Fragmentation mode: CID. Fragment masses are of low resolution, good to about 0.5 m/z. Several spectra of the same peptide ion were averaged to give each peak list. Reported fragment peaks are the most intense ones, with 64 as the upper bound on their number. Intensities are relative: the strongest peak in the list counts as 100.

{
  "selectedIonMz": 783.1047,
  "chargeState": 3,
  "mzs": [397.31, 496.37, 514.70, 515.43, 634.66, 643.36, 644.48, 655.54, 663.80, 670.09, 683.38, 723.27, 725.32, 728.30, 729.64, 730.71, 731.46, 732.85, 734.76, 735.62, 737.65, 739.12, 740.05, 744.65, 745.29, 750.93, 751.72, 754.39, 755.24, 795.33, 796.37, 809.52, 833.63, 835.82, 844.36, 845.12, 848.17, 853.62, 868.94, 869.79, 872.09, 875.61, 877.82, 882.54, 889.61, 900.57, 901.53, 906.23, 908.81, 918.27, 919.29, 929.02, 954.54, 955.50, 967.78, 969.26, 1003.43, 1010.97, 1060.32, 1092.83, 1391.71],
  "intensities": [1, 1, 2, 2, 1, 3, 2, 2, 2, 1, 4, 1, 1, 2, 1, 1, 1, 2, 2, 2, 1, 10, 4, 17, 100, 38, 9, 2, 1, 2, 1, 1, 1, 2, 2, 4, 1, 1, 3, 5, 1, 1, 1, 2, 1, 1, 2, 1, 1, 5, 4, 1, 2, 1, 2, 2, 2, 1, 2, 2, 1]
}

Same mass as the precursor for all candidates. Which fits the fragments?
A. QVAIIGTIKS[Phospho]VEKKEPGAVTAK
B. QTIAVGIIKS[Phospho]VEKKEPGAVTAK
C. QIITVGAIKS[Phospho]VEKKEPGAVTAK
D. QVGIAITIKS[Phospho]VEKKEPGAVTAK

Option: B; peptide: QTIAVGIIKS[Phospho]VEKKEPGAVTAK.

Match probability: 95%
Fragment ions: 643.36 (y(7)) | 918.27 (y(17)++) | 1003.43 (y(19)++ +AV) | 683.38 (b(7)) | 868.94 (y(17)-H3PO4++) | 739.12 (b(14)-H3PO4++) | 750.93 (precursor-H3PO4+++)